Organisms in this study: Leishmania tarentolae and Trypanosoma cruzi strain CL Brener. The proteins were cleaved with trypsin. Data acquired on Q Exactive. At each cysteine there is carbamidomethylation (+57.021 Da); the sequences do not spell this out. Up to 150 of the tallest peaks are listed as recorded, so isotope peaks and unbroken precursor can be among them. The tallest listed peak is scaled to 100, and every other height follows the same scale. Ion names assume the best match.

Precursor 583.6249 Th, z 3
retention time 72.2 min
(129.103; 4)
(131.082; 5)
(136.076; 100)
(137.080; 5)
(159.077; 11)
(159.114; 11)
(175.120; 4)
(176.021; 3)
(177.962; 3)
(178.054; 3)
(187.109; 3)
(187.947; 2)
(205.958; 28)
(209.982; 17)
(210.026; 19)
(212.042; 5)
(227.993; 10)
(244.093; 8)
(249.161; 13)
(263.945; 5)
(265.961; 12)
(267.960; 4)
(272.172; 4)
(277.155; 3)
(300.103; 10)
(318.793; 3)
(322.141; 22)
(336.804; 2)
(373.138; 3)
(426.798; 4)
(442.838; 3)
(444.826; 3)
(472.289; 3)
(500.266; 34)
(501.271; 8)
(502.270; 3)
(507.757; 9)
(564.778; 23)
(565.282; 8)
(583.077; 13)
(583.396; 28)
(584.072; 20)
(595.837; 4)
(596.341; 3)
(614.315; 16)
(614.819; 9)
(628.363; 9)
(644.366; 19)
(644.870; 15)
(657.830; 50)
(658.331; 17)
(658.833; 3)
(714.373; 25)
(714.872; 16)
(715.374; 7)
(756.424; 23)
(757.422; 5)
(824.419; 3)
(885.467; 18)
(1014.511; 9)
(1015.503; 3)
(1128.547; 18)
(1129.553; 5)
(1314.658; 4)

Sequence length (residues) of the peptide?
16 residues in total.

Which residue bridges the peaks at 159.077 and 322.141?
The difference is 163.064, which corresponds to tyrosine (Y), residue mass 163.063.

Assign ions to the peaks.
a2	131.082
imm(Y)	136.076
imm(Y) iso1	137.080
b2	159.077
SV-CO internal	159.114
y1	175.120
SV internal	187.109
NE internal	244.093
YL-CO internal	249.161
y2	272.172
YL internal	277.155
b3	322.141
NEE internal	373.138
y4	500.266
y4 iso1	501.271
y9²⁺	507.757
y10²⁺	564.778
y10²⁺ iso1	565.282
y11²⁺	614.315
y11²⁺ iso1	614.819
y5	628.363
y12²⁺	657.830
y12²⁺ iso1	658.331
y12²⁺ iso2	658.833
y13²⁺	714.373
y13²⁺ iso1	714.872
y13²⁺ iso2	715.374
y7	756.424
y7 iso1	757.422
y15²⁺	824.419
y8	885.467
y9	1014.511
y10	1128.547
y10 iso1	1129.553
y12	1314.658

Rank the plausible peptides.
{"TGYLSVNEEGAKPMPR": "99%"}

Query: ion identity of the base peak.
Ion: imm(Y). m/z: 136.076. Corresponds to the immonium ion of tyrosine.